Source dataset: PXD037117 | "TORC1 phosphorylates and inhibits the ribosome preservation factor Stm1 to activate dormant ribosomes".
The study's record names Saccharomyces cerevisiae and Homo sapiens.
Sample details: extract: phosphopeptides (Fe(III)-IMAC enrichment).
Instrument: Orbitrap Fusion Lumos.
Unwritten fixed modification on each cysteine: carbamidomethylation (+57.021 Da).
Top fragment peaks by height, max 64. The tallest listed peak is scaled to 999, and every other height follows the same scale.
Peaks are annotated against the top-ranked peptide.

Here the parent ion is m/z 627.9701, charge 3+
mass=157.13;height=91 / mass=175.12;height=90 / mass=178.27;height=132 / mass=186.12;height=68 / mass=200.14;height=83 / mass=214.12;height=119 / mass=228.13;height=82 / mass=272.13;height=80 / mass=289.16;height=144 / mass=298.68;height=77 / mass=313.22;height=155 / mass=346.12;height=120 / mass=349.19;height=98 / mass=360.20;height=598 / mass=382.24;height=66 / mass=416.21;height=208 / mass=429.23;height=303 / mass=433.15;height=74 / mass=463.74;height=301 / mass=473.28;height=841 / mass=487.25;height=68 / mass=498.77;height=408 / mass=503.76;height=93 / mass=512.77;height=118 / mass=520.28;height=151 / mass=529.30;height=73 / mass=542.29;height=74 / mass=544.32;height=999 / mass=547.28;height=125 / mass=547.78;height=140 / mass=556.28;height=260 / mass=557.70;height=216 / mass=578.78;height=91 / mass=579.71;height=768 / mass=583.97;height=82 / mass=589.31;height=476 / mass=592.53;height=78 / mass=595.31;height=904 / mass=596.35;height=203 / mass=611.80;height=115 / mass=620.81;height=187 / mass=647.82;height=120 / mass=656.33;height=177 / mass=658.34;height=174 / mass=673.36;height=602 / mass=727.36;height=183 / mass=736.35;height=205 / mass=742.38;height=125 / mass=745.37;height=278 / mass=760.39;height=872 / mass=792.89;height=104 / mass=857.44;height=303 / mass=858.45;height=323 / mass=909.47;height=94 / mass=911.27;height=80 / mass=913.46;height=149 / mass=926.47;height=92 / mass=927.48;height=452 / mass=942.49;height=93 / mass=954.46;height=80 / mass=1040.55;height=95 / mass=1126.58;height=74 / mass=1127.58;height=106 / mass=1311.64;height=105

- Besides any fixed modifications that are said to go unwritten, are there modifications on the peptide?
  Yep: phosphorylation on S9.

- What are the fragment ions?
  544.32 -> y5, 595.31 -> prec-H3PO4+++, 760.39 -> y7, 473.28 -> y4, 673.36 -> y6, 360.20 -> y3, 927.48 -> b9-H3PO4, 858.45 -> b8, 429.23 -> y8++, 857.44 -> y8, 463.74 -> y9-H3PO4++, 745.37 -> b7, 556.28 -> b11-H3PO4++, 736.35 -> y14-H3PO4++, 620.81 -> b12-H3PO4++, 727.36 -> b7-H2O, 658.34 -> b6, 313.22 -> b3, 520.28 -> y10-H3PO4++, 289.16 -> y2, 742.38 -> y7-H2O, 346.12 -> internal SEE, 512.77 -> b10-H3PO4++, 1311.64 -> b13-H3PO4, 792.89 -> y15-H3PO4++, 926.47 -> y9-H3PO4, 175.12 -> y1, 200.14 -> b2, 272.13 -> y2-NH3, 1126.58 -> y11-H3PO4, 433.15 -> internal SEES, 529.30 -> b5, 382.24 -> b4-H2O

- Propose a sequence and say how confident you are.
  * KAISEESLS[Phospho]PSEAIANR, probability 99%

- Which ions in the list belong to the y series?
  y1, y2, y3, y4, y5, y6, y7 and y8.

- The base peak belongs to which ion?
  The ion at m/z 544.32 is y5, corresponding to the last 5 residues (AIANR), charge 1+.

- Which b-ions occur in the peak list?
  b2, b3, b5, b6, b7 and b8.

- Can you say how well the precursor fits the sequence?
  Calculated m/z: 627.9700; error: +0.2 ppm.